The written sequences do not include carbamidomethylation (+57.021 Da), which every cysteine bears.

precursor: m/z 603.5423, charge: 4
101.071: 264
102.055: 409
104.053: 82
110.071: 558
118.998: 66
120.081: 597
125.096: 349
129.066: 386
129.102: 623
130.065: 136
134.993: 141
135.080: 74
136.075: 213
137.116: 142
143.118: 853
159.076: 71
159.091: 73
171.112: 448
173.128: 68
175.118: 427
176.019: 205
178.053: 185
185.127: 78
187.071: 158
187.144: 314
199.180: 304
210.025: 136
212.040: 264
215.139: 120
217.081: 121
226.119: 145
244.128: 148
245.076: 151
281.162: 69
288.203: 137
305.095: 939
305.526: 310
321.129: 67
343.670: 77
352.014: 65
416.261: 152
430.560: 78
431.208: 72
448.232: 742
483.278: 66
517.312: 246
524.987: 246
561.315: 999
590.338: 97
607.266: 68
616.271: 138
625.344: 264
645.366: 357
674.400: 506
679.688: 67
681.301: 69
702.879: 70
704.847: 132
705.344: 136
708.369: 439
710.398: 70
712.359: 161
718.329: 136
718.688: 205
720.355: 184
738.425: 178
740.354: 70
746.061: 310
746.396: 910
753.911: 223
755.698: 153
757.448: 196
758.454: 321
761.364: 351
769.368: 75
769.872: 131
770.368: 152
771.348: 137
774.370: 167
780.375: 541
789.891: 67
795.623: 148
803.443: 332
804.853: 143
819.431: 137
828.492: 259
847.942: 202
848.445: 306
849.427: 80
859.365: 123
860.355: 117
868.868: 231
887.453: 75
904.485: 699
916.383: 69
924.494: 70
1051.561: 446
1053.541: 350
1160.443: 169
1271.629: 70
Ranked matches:
- AGENRWGTDEDKFTEILCLR selected as M+1	90%
Mods: only the fixed ones | Chemical formula: C103H160N30O35S | Share of listed intensity explained: 34%
Interpreted peaks:
101.071 → a2
102.055 → imm. E
120.081 → imm. F
129.066 → b2
159.091 → imm. W
175.118 → y1
281.162 → y4++
288.203 → y2
431.208 → y3-NH3
448.232 → y3
561.315 → y4
590.338 → y9++
674.400 → y5
712.359 → y11++
761.364 → y18+++
769.872 → y12++
770.368 → y12++ 13C
771.348 → b7
780.375 → y19+++
803.443 → y6
860.355 → b15-NH3++
868.868 → b15++
887.453 → y7-NH3
904.485 → y7
1051.561 → y8

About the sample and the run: Source organism: Homo sapiens. A method paper presenting a Bayesian model for differential expression in labelling-based quantitative proteomics, which analyses peptide-level ratios. These runs belong to a benchmark in which the UPS1 standard protein mixture was spiked in at different amounts, so the differential expression states are known. Sample conditions: material: UPS1 protein standard spike-in; dose: 100 fmol UPS1; method: Q Exactive shotgun LC-MS/MS. Digestion was done with trypsin. The method of fragmentation was HCD.